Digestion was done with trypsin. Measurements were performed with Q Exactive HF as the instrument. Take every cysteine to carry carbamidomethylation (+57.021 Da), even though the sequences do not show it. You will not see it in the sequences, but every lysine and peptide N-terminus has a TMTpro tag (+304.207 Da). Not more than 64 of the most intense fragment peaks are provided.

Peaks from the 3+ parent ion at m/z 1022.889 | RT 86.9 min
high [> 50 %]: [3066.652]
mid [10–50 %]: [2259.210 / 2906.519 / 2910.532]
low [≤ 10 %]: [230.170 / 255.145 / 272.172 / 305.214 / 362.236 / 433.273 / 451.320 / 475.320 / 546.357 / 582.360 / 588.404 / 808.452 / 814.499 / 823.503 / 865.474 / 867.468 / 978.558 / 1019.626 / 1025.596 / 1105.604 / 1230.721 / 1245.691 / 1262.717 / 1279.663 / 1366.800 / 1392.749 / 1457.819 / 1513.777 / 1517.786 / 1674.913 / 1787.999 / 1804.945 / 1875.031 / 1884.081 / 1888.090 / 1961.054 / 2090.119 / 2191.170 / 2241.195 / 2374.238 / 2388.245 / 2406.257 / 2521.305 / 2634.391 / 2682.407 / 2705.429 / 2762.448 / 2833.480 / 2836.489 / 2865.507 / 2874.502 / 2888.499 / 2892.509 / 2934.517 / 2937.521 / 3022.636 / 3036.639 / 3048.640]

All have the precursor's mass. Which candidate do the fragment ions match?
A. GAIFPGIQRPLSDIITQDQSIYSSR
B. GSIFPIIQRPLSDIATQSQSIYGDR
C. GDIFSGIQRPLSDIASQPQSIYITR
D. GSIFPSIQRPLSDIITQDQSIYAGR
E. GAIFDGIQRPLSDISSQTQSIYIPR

GAIFDGIQRPLSDISSQTQSIYIPR, listed as E.

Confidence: high, 99%
Fragment ions:
m/z 255.145: y2-NH3
m/z 272.172: y2
m/z 305.214: cleaved tag
m/z 362.236: b1
m/z 433.273: b2
m/z 546.357: b3
m/z 808.452: b5
m/z 865.474: b6
m/z 978.558: b7
m/z 1105.604: y9
m/z 1245.691: b9-NH3
m/z 1262.717: b9
m/z 1279.663: y11
m/z 1392.749: y12
m/z 1674.913: b13
m/z 1787.999: b14
m/z 1804.945: y16
m/z 1875.031: b15
m/z 1961.054: y17
m/z 2090.119: b17
m/z 2191.170: b18
m/z 2241.195: y20-H2O
m/z 2259.210: y20
m/z 2374.238: y21
m/z 2388.245: b20-H2O
m/z 2406.257: b20
m/z 2521.305: y22
m/z 2634.391: y23
m/z 2682.407: b22
m/z 2705.429: y24
m/z 3066.652: p